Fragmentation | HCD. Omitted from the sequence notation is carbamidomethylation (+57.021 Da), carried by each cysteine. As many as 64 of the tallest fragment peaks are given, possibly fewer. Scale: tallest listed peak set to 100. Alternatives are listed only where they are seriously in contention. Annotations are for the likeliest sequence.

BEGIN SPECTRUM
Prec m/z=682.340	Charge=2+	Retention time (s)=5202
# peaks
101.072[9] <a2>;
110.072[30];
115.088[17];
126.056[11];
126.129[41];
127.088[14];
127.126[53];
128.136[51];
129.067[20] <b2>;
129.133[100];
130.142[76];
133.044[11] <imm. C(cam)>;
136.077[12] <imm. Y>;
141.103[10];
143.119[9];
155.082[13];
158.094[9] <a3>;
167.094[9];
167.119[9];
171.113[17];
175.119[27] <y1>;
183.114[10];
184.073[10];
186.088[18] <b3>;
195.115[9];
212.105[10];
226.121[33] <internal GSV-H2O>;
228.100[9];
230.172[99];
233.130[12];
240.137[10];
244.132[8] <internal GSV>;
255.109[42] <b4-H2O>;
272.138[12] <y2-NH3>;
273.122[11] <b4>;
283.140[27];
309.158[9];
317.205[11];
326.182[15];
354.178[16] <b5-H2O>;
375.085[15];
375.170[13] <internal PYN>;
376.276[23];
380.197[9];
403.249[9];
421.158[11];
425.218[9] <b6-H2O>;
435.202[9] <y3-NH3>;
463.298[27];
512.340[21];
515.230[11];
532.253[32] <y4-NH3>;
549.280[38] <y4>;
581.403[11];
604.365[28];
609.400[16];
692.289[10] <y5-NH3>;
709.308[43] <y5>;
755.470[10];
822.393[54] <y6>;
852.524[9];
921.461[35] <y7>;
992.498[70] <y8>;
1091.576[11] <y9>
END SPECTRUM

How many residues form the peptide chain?
13 amino acid residues.

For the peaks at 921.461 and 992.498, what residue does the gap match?
That is a gap of 71.037, so it matches alanine (A) (residue mass 71.037).

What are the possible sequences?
{"AGGSVAVLCPYNR": 0.99}

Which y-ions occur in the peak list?
y1, y4, y5, y6, y7, y8 and y9.

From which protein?
Polymeric immunoglobulin receptor (PIGR, P01833), residues 363 to 375.

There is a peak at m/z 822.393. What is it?
You are looking at y6 at m/z 822.393, which corresponds to the last 6 residues (LCPYNR), charge 1+.

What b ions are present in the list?
b2, b3 and b4.